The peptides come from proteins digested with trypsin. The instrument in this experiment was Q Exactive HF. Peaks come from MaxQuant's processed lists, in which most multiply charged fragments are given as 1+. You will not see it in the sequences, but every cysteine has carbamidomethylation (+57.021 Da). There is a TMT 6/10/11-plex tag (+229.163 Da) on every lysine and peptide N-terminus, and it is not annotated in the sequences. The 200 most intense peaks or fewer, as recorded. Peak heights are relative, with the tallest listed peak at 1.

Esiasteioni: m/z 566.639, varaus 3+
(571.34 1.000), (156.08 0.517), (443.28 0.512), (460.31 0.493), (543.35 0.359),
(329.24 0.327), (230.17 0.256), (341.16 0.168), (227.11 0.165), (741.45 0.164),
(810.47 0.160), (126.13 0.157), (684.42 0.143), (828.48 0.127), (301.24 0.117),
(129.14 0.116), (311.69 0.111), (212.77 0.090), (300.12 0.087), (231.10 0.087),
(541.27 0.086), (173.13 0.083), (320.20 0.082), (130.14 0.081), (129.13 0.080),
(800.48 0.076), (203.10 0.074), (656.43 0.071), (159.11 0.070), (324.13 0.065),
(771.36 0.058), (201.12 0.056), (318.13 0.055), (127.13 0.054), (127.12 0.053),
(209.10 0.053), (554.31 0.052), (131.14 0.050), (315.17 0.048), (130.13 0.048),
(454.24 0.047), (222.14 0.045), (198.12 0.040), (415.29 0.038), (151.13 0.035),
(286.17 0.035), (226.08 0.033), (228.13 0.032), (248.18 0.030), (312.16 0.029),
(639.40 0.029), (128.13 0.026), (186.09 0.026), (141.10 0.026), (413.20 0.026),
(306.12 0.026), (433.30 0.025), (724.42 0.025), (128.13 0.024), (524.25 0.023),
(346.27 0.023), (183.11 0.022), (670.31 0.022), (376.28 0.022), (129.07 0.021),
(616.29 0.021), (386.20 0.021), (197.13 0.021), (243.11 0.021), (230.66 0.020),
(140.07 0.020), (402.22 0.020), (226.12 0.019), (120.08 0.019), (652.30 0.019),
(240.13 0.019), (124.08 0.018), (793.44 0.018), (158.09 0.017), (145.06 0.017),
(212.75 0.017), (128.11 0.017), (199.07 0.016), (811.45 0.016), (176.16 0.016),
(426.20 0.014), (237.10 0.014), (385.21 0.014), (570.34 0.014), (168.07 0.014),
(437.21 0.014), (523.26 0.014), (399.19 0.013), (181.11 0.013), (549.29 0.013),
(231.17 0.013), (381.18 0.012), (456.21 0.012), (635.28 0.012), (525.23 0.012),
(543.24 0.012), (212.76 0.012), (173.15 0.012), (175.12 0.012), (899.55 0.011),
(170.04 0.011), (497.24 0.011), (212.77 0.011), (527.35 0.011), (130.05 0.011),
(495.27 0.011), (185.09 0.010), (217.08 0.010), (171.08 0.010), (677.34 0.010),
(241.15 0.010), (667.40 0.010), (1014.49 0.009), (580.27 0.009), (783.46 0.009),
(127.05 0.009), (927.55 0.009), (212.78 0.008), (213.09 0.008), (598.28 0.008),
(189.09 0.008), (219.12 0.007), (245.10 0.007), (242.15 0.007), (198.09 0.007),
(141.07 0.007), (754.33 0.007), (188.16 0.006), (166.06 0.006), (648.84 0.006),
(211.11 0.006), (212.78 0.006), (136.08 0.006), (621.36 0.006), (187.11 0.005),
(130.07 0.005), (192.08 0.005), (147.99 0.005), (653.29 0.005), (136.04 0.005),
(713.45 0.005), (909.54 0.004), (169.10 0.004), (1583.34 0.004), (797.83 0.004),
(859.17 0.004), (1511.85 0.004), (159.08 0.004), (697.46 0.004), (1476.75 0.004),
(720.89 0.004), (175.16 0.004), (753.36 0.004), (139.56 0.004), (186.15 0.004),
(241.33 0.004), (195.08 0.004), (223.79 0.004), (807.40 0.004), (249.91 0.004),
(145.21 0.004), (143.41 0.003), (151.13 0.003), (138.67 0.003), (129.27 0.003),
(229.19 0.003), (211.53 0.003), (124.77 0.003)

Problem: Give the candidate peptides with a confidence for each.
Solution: VNQIGSVTESINAH
Estimated confidence: very high, 99%

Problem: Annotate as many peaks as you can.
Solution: 126.13 = tag reporter, 127.05 = internal GS-H2O, 127.12 = tag reporter, 127.13 = tag reporter, 128.13 = tag reporter, 128.13 = tag reporter, 129.13 = tag reporter, 129.14 = tag reporter, 130.13 = tag reporter, 130.14 = tag reporter, 131.14 = tag reporter, 145.06 = internal GS, 156.08 = y1, 158.09 = internal NA-CO, 159.11 = internal SV-CO, 169.10 = internal SV-H2O, 173.13 = internal VT-CO, 183.11 = internal VT-H2O, 186.09 = internal NA, 187.11 = internal SV, 189.09 = internal ES-CO, 199.07 = internal ES-H2O, 201.12 = internal VT, 203.10 = internal TE-CO, 209.10 = y2-H2O, 213.09 = internal TE-H2O, 217.08 = internal ES, 227.11 = y2, 228.13 = internal IN, 230.17 = intact tag, 231.10 = internal TE, 231.17 = intact tag M+1, 242.15 = internal QI, 243.11 = internal NQ, 300.12 = internal TES-H2O, 301.24 = a1, 315.17 = internal SIN, 318.13 = internal TES, 324.13 = y3-NH3, 329.24 = b1, 341.16 = y3, 386.20 = internal QIGS, 415.29 = a2, 437.21 = y4-NH3, 443.28 = b2, 454.24 = y4, 523.26 = y5-H2O, 524.25 = y5-NH3, 541.27 = y5, 543.35 = a3, 554.31 = b3-NH3, 571.34 = b3, 652.30 = y6-H2O, 653.29 = y6-NH3, 656.43 = a4, 667.40 = b4-NH3, 670.31 = y6, 684.42 = b4, 713.45 = a5, 724.42 = b5-NH3, 741.45 = b5, 753.36 = y7-H2O, 754.33 = y7-NH3, 771.36 = y7, 800.48 = a6, 810.47 = b6-H2O, 811.45 = b6-NH3, 828.48 = b6, 899.55 = a7, 909.54 = b7-H2O, 927.55 = b7, 1014.49 = y10

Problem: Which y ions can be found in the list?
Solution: y1, y2, y3, y4, y5, y6, y7 and y10.

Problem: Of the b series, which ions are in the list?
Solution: b1, b2, b3, b4, b5, b6 and b7.

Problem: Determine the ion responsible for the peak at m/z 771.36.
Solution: m/z 771.36 is y7: the last 7 residues (TESINAH), charge 1+.